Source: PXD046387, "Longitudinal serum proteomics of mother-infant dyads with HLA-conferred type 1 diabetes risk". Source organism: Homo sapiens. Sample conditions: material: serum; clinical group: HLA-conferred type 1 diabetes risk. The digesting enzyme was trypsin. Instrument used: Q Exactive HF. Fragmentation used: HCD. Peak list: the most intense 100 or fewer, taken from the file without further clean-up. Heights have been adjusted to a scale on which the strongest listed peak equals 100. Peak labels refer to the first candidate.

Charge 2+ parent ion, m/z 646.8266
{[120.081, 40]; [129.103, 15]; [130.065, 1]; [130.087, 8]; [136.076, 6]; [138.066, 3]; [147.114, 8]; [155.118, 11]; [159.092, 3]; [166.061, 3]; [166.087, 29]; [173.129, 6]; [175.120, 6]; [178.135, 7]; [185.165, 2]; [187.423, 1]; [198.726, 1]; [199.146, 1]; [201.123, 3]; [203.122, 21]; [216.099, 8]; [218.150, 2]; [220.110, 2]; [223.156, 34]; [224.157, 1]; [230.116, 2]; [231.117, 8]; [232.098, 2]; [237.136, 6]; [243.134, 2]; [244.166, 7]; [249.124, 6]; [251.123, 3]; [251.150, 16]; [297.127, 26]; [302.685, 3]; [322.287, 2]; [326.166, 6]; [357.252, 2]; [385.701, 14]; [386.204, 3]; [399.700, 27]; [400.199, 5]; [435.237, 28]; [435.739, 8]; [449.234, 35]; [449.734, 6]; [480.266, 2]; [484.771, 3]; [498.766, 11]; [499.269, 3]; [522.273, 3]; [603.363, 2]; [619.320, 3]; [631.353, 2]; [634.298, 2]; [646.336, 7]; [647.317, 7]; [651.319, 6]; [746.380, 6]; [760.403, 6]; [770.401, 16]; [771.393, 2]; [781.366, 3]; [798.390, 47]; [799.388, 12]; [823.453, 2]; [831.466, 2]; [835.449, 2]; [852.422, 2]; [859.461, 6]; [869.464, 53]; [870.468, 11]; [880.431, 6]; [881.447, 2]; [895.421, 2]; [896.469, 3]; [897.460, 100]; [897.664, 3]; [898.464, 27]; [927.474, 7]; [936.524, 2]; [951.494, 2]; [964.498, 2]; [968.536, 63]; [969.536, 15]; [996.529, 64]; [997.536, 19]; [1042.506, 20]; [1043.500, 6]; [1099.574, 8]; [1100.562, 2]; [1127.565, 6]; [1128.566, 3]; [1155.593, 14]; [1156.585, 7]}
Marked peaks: 166.087 y1+ +F, 297.127 y2+ +M, 927.474 y7+, 1042.506 y8+ +D, 1155.593 y9+ +I, 251.150 b2+ +HI, 522.273 b4+ +DR, 651.319 b5+ +E, 326.166 b5++, 798.390 b6+ +F, 399.700 b6++, 897.460 b7+ +V, 449.234 b7++, 996.529 b8+ +V, 498.766 b8++, 1127.565 b9+ +M, 634.298 b5-NH3+, 781.366 b6-NH3+, 880.431 b7-NH3+, 223.156 a2+, 770.401 a6+, 869.464 a7+, 968.536 a8+, 1099.574 a9+, 199.146 internal VV, 203.122 internal VM-CO, 231.117 internal VM, 120.081 F immonium, 224.157 a2+ iso1, 400.199 b6++ iso1, 449.734 b7++ iso1, 499.269 b8++ iso1, 799.388 b6+ iso1, 870.468 a7+ iso1, 898.464 b7+ iso1, 969.536 a8+ iso1, 997.536 b8+ iso1, 1043.500 y8+ iso1, 1128.566 b9+ iso1
Proposed sequence: HIDREFVVMF
Conf.: 99%
Runners-up: none found
Modifications: none; Molecular formula: C60H89N15O15S; Precursor error: +0.2 ppm; Share of listed intensity explained: 75%; Cleavages seen: 9 of 9; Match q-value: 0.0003; Source protein: Ceruloplasmin (CP, P00450); Termini: one end was not made by the enzyme